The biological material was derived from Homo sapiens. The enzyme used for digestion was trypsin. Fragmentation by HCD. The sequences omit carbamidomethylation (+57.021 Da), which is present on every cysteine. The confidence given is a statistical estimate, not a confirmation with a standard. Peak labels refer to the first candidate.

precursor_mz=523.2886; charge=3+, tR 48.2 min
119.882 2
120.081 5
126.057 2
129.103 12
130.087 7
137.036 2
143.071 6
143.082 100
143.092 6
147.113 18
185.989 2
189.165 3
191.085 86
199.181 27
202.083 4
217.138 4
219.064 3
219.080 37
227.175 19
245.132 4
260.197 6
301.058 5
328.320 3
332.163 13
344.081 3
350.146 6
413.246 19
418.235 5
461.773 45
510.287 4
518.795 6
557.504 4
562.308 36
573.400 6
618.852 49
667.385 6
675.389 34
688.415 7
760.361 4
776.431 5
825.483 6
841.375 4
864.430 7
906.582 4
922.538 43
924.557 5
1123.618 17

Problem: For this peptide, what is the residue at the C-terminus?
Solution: Lysine (K).

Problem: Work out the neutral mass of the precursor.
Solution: 1566.844 Da; that is (m/z − 1.00728) times 3.

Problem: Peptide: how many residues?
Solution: 14 residues in total.

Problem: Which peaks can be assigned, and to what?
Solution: y1 +K (147.113); y2 +L (260.197); y5 +LSL (573.400); y7 +HD (825.483); y7 2+ (413.246); y8 +P (922.538); y8 2+ (461.773); y9 2+ +N (518.795); y10 +S (1123.618); y10 2+ (562.308); y11 2+ +L (618.852); y12 2+ +L (675.389); b2 +SM (219.080); b3 +L (332.163); y1-H2O (129.103); y1-NH3 (130.087); y9-NH3 2+ (510.287); a2 (191.085); int LL-CO (199.181); int SN (202.083); int ML-CO (217.138); int LL (227.175); int ML (245.132); int PHD (350.146)

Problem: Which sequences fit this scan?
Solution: SMLLSNPHDLSLLK
Probability: 99%

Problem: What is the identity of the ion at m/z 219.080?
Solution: The signal at m/z 219.080 is annotated b2: the first 2 residues (SM), charge 1+.

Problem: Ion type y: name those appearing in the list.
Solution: y1, y2, y5, y7, y8, y9, y10, y11 and y12.

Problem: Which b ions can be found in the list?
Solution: b2 and b3.

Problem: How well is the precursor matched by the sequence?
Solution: Theoretical m/z 523.2886; mass error 0.0 ppm.